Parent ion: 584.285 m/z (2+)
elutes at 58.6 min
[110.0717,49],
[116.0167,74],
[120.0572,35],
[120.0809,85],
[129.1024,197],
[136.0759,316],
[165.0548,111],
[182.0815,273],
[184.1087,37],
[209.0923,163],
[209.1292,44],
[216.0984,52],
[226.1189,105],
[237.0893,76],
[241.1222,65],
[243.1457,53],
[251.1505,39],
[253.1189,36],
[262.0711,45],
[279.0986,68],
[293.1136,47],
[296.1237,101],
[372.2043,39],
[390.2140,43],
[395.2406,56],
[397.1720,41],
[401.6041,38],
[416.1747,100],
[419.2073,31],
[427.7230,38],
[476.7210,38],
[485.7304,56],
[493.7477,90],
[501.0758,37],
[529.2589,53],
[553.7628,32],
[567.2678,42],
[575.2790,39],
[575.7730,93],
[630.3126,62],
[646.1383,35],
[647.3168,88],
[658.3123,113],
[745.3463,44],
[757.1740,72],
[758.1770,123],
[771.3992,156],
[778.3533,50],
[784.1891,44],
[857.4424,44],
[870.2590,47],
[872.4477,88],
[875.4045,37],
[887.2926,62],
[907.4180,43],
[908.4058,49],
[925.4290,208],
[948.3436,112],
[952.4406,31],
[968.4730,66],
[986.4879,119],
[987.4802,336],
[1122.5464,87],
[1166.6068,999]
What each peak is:
y1+ +Y: 182.08
y2+ +N: 296.12
y3+ +T: 397.17
y5+ +HL: 647.32
y6+ +M: 778.35
y7+ +F: 925.43
b2+ +NK: 243.15
b3+ +F: 390.21
b5+ +MH: 658.31
b6+ +L: 771.40
b7+ +T: 872.45
b8+ +N: 986.49
b8++: 493.75
y2-NH3+: 279.10
y7-H2O+: 907.42
y7-NH3+: 908.41
b2-NH3+: 226.12
b3-H2O+: 372.20
b7-H2O++: 427.72
b8-H2O+: 968.47
parent-H2O++: 575.28
parent-NH3++: 575.77
int(FMH): 416.17
int(FMHL): 529.26
imm. H: 110.07
imm. F: 120.08
imm. Y: 136.08
Suggested sequence: NKFMHLTNY (confidence 0.99)
Molecular formula: C53H78N14O14S; Calculated monoisotopic mass: 1166.5543 Da; Share of listed intensity explained: 42%; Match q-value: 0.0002; Precursor neutral mass: 1166.555 Da

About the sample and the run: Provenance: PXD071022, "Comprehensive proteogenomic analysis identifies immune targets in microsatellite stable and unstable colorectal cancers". This one is from Homo sapiens. The sample: material: primary tumor tissue (colon); clinical group: colorectal adenocarcinoma; extract: HLA class I peptides (W6/32 immunoprecipitation). Digestion: none; peptides measured without protease treatment. The data come from Orbitrap Ascend.